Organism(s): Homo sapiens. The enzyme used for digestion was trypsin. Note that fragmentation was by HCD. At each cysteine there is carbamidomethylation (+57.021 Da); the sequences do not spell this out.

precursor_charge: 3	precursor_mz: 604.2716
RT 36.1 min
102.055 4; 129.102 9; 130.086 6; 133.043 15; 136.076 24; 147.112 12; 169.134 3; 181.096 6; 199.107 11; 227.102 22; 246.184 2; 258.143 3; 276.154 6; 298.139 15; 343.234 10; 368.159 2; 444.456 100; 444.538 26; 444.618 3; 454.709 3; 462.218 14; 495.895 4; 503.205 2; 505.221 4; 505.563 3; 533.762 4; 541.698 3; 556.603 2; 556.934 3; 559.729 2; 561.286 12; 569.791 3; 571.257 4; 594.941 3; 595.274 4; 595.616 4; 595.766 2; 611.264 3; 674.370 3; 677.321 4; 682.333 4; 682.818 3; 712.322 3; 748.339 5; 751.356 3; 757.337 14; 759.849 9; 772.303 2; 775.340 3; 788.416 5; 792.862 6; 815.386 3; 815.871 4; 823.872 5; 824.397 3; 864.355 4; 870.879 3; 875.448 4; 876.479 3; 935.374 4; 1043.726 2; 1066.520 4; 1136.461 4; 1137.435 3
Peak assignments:
102.055	imm E
129.102	y1-H2O
130.086	y1-NH3
136.076	imm Y
147.112	y1
258.143	y2-H2O
276.154	y2
368.159	b6(2+)
462.218	y4
503.205	b9-NH3(2+)
559.729	b10-H2O(2+)
561.286	y5
674.370	y6
751.356	y14-NH3(2+)
759.849	y14(2+)
788.416	y7
815.386	y15-NH3(2+)
823.872	y15(2+)
864.355	b7
875.448	y8
935.374	b8
1136.461	b10
Shortlist:
1) YQGRDDEASNLVGEEK as its M+1 isotope: fairly high
Formula: C74H116N22O31
Species: Homo sapiens
Neutral mass: 1809.793 Da (M+1 peak)
Stretches of unproven order: G3-D6, G13-E14